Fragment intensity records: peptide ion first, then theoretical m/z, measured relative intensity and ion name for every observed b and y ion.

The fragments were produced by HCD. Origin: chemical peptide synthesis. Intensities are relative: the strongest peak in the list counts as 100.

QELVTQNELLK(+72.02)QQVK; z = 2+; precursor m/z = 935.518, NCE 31
-----
[147.113,63] [y1]
[246.181,8] [y2]
[258.108,100] [b2]
[371.193,95] [b3]
[374.240,20] [y3]
[470.261,14] [b4]
[502.298,16] [y4]
[571.309,6] [b5]
[699.367,2] [b6]
[700.891,2] [y11^2]
[702.414,46] [y5]
[812.931,3] [b13^2]
[815.499,36] [y6]
[871.488,7] [y14^2]
[928.583,24] [y7]
[942.453,1] [b8]
[1055.537,4] [b9]
[1057.625,2] [y8]
[1168.621,2] [b10]
[1171.668,33] [y9]
[1299.727,17] [y10]
[1400.774,47] [y11]
[1499.843,3] [y12]
[1612.927,1] [y13]
-----

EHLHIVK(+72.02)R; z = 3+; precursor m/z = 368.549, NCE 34
-----
[175.119,46] [y1]
[237.655,1] [y3^2]
[267.109,15] [b2]
[362.727,17] [y5^2]
[375.235,51] [y2]
[380.193,17] [b3]
[419.269,2] [y6^2]
[474.303,100] [y3]
[517.252,5] [b4]
[587.388,52] [y4]
[724.446,11] [y5]
[837.531,3] [y6]
-----

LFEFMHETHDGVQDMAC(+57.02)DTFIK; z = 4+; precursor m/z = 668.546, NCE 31
-----
[147.113,35] [y1]
[204.136,5] [y3^2]
[260.197,16] [y2]
[261.160,21] [b2]
[390.202,14] [b3]
[392.189,12] [y6^2]
[407.265,8] [y3]
[427.707,6] [y7^2]
[448.861,2] [b11^3]
[493.228,2] [y8^2]
[508.313,14] [y4]
[537.271,4] [b4]
[546.241,3] [y14^3]
[586.763,1] [b9^2]
[614.770,2] [y10^2]
[623.340,17] [y5]
[672.788,11] [b11^2]
[712.305,1] [y18^3]
[722.322,7] [b12^2]
[750.329,1] [y13^2]
[755.640,2] [b19^3]
[783.371,45] [y6]
[805.370,4] [b6]
[843.865,100] [b14^2]
[854.408,35] [y7]
[909.385,7] [b15^2]
[934.413,5] [b7]
[1035.460,7] [b8]
[1100.475,7] [y9]
[1172.519,1] [b9]
[1228.534,2] [y10]
[1287.546,1] [b10]
[1344.568,1] [b11]
-----

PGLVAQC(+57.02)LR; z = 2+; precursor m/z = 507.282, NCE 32
-----
[155.081,92] [b2]
[175.119,42] [y1]
[268.166,91] [b3]
[288.203,6] [y2]
[324.168,1] [y5^2]
[367.234,15] [b4]
[438.271,6] [b5]
[448.234,12] [y3]
[458.755,2] [y8^2]
[576.292,25] [y4]
[647.329,100] [y5]
[726.360,7] [b7]
[746.398,63] [y6]
[859.482,16] [y7]
[916.503,73] [y8]
-----

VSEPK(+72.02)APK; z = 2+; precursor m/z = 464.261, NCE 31
-----
[147.113,19] [y1]
[187.108,27] [b2]
[244.166,22] [y2]
[258.163,1] [y4^2]
[306.689,20] [y5^2]
[315.203,20] [y3]
[316.150,4] [b3]
[342.682,2] [b6^2]
[414.727,2] [y7^2]
[515.319,6] [y4]
[612.372,100] [y5]
[684.356,5] [b6]
[741.414,25] [y6]
[781.409,1] [b7]
[828.446,59] [y7]
-----

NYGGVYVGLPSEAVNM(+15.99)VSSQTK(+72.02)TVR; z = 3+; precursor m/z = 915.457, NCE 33
-----
[175.119,26] [y1]
[274.187,7] [y2]
[278.114,17] [b2]
[335.135,6] [b3]
[375.235,14] [y3]
[392.156,12] [b4]
[491.225,10] [b5]
[575.351,10] [y4]
[654.288,6] [b6]
[676.399,17] [y5]
[753.357,5] [b7]
[804.457,11] [y6]
[810.378,5] [b8]
[891.489,35] [y7]
[911.454,14] [y16^2]
[923.462,9] [b9]
[978.521,100] [y8]
[1077.590,44] [y9]
[1224.625,11] [y10]
[1338.668,22] [y11]
[1406.695,12] [b14]
[1437.737,8] [y12]
[1508.774,6] [y13]
[1821.901,4] [y16]
-----

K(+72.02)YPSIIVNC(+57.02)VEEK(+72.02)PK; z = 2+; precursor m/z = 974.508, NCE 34
-----
[147.113,34] [y1]
[244.166,100] [y2]
[364.187,96] [b2]
[444.282,64] [y3]
[461.239,32] [b3]
[548.271,9] [b4]
[573.324,37] [y4]
[661.356,12] [b5]
[702.367,47] [y5]
[801.435,33] [y6]
-----

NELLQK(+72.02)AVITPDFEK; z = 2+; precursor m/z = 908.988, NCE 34
-----
[147.113,21] [y1]
[244.093,88] [b2]
[276.155,7] [y2]
[357.177,95] [b3]
[423.224,25] [y3]
[470.261,19] [b4]
[598.320,5] [b5]
[635.304,100] [y5]
[736.351,63] [y6]
[798.436,9] [b6]
[849.435,29] [y7]
[948.504,25] [y8]
[1019.541,40] [y9]
[1219.657,26] [y10]
[1347.715,11] [y11]
[1460.800,11] [y12]
-----

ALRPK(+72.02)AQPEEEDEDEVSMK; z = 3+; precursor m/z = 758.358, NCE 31
-----
[147.113,19] [y1]
[185.128,7] [b2]
[278.153,15] [y2]
[297.152,2] [y5^2]
[319.703,8] [b5^2]
[341.230,18] [b3]
[355.221,25] [b6^2]
[365.185,20] [y3]
[419.251,12] [b7^2]
[464.254,9] [y4]
[467.777,5] [b8^2]
[476.700,1] [y8^2]
[532.298,5] [b9^2]
[593.296,14] [y5]
[596.820,6] [b10^2]
[638.398,19] [b5]
[708.323,13] [y6]
[709.436,30] [b6]
[718.790,22] [y12^2]
[837.366,4] [y7]
[837.494,100] [b7]
[952.393,9] [y8]
[1063.589,2] [b9]
[1081.435,23] [y9]
[1192.632,1] [b10]
[1210.478,8] [y10]
[1339.521,7] [y11]
[1436.573,10] [y12]
-----

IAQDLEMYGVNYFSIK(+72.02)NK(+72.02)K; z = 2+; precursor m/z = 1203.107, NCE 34
-----
[147.113,13] [y1]
[185.128,22] [b2]
[313.187,21] [b3]
[347.229,57] [y2]
[428.214,43] [b4]
[461.272,60] [y3]
[541.298,9] [b5]
[661.388,100] [y4]
[670.341,14] [b6]
[774.472,19] [y5]
[861.504,60] [y6]
[1008.572,37] [y7]
[1171.636,13] [y8]
[1285.679,30] [y9]
[1441.769,40] [y11]
[1604.832,17] [y12]
-----